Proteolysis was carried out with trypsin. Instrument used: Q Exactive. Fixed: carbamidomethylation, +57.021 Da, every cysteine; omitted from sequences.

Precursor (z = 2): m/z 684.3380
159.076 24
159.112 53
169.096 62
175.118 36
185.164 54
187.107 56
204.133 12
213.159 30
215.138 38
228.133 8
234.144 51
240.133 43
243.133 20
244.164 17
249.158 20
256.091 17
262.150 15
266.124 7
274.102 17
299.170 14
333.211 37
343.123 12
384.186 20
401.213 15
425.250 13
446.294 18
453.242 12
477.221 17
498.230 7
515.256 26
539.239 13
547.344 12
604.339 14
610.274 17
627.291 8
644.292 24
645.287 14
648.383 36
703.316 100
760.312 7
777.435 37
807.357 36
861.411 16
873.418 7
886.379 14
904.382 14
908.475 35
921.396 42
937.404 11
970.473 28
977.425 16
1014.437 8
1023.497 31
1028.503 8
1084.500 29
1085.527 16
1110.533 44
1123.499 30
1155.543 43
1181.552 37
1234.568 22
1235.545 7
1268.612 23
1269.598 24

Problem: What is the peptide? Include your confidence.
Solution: VSASDMETTIVSK
Probability correct: 99%
Lower-ranked matches: none in contention

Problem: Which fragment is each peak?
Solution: b2-H2O (169.096); b2 (187.107); a2 (159.112); y2 (234.144); y10 (1110.533); b3-H2O (240.133); y7 (777.435); y3 (333.211); y11 (1181.552); y6 (648.383); y8 (908.475); y9 (1023.497); y12 (1268.612); y4 (446.294); ASD-H2O internal (256.091); ASD internal (274.102); b9-H2O (904.382); y5 (547.344)

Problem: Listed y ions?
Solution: y2, y3, y4, y5, y6, y7, y8, y9, y10, y11 and y12.

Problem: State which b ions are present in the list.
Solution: b2.

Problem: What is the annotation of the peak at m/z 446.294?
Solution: The ion y4 accounts for m/z 446.294: the last 4 residues (IVSK), charge 1+.

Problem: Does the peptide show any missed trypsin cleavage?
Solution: Zero.